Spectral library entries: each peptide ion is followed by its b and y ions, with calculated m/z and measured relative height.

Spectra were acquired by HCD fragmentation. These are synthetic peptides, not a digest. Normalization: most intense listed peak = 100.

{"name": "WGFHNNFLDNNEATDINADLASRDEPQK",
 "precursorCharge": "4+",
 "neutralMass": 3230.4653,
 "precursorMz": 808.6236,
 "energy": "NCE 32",
 "peak_mz": [372.224,836.910,872.429,672.331,786.387,728.873,903.390,147.113,501.267,1043.548,930.464,859.427,756.321,1016.474,642.278,1131.501,1343.655,566.254,623.275,993.972,936.950,1158.575,680.297,1229.612,452.198,528.235,744.818,615.310,522.278,275.171,579.791,616.294,1108.507,378.664,1050.993,508.741,465.736],
 "I": [100,82,79,64,53,46,39,31,30,29,29,25,25,25,23,22,22,20,20,19,19,19,16,15,15,15,14,14,14,11,11,10,9,5,5,4,3],
 "label": ["y3","y15^2+","y16^2+","y12^2+","y14^2+","y13^2+","b7","y1","y4","y9","y8","y7","b6","b8","b5","b9","y12","b9^2+","b10^2+","y18^2+","y17^2+","y10","b11^2+","y11","b7^2+","b4","b12^2+","y11^2+","y9^2+","y2","y10^2+","y5","y20^2+","b6^2+","y19^2+","b8^2+","y8^2+"]}

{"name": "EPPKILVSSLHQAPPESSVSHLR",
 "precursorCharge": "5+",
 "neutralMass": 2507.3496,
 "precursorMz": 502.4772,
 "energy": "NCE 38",
 "peak_mz": [512.294,785.426,227.103,554.791,1011.522,175.119,506.265,698.394,611.362,700.898,288.203,914.469,467.601,324.155,1108.575,443.922,256.651,565.334,601.351,665.380,283.171,213.135,452.250,370.196,686.376,339.713,499.952,678.419,749.425,306.185,389.247,401.236],
 "I": [100,75,69,65,44,39,37,31,27,27,24,23,23,19,19,18,17,16,14,14,11,9,9,7,7,7,6,6,5,5,4,4],
 "label": ["y4","y7","b2","y10^2+","y9","y1","y9^2+","y6","y5","b13^2+","y2","y8","b13^3+","b3","y10","b12^3+","y4^2+","b5","b11^2+","b12^2+","b5^2+","y3^2+","b4","y10^3+","y19^3+","b6^2+","b14^3+","b6","b14^2+","y5^2+","b7^2+","b11^3+"]}

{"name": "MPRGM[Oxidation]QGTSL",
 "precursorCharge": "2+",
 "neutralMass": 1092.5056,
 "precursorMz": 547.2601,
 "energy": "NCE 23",
 "peak_mz": [875.386,219.134,481.713,438.197,774.339,717.317,589.258,132.102,320.182,385.202,505.262,387.673,865.420,377.203,709.319,229.101,442.223],
 "I": [100,97,66,46,27,26,17,12,10,8,8,6,6,5,5,2,1],
 "label": ["b8","y2","b9^2+","b8^2+","b7","b6","b5","y1","y3","b3","y5","b7^2+","y8","y4","y7","b2","b4"]}

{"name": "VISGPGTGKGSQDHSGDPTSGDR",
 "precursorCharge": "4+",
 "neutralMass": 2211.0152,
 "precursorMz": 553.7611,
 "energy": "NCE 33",
 "peak_mz": [667.295,632.300,619.277,638.284,213.160,891.380,704.990,800.851,804.348,708.293,175.119,514.723,879.885,434.199,851.375,515.229,316.654,772.340,928.412,535.247,572.237,747.327,586.926,489.239,1028.439,300.192,567.919,679.782,347.167,956.923,1000.439,636.266],
 "I": [100,37,29,18,14,9,9,8,7,6,5,5,4,3,3,2,2,2,2,1,1,1,1,1,1,1,1,1,1,1,1,1],
 "label": ["y21^3+","y6","y19^3+","y20^3+","b2","y9","y22^3+","y16^2+","y8","y14^2+","y1","y10^2+","y18^2+","y4","y17^2+","y15^3+","y6^2+","y15^2+","y19^2+","y5","y11^2+","y7","y18^3+","b16^3+","y10","b3","y17^3+","y13^2+","y3","y20^2+","y21^2+","y12^2+"]}

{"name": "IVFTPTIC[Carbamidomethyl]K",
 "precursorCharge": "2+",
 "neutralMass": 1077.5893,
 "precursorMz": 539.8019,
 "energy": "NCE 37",
 "peak_mz": [307.143,618.328,213.160,420.228,866.444,147.113,719.376,521.275,309.668,965.512,360.228,461.276],
 "I": [100,95,57,34,22,21,17,16,15,4,3,1],
 "label": ["y2","y5","b2","y3","y7","y1","y6","y4","y5^2+","y8","b3","b4"]}

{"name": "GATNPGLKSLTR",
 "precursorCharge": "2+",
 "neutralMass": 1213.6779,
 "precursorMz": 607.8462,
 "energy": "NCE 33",
 "peak_mz": [436.272,871.536,476.283,493.293,774.483,604.378,543.817,230.114,985.579,129.066,175.119,717.462,344.156,387.745,389.251,579.336,276.167,611.315,1086.627,498.231,441.209,939.526,739.410,359.235],
 "I": [100,95,26,22,21,20,19,16,12,11,9,8,5,5,4,4,4,3,2,1,1,1,1,1],
 "label": ["y8^2+","y8","y4","y9^2+","y7","y5","y10^2+","b3","y9","b2","y1","y6","b4","y7^2+","y3","y11^2+","y2","b7","y10","b6","b5","b10","b8","y6^2+"]}

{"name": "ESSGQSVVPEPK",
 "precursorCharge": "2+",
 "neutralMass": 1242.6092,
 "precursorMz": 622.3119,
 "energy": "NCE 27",
 "peak_mz": [470.261,755.430,244.166,569.329,668.398,1027.542,940.510,883.488,217.082,774.363,489.194,675.294,373.208,1000.458,514.275,304.114,147.113,1114.574,557.791,576.226,442.248],
 "I": [100,61,51,47,21,16,14,8,7,6,5,3,3,2,2,2,2,2,2,2,1],
 "label": ["y4","y7","y2","y5","y6","y10","y9","y8","b2","b8","b5","b7","y3","b10","y10^2+","b3","y1","y11","y11^2+","b6","y8^2+"]}

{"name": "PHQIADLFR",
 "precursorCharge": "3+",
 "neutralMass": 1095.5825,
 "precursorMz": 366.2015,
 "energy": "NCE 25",
 "peak_mz": [550.298,235.119,363.178,435.271,322.187,476.262,621.336,175.119,662.326,238.634,331.666,547.299,274.153,218.139,182.092,275.653,734.420,311.171,775.410,500.272,161.597],
 "I": [100,50,49,46,45,40,27,13,11,9,6,4,4,4,2,1,1,1,1,1,1],
 "label": ["y4","b2","b3","y3","y2","b4","y5","y1","b6","b4^2+","b6^2+","b5","b5^2+","y3^2+","b3^2+","y4^2+","y6","y5^2+","b7","y8^2+","y2^2+"]}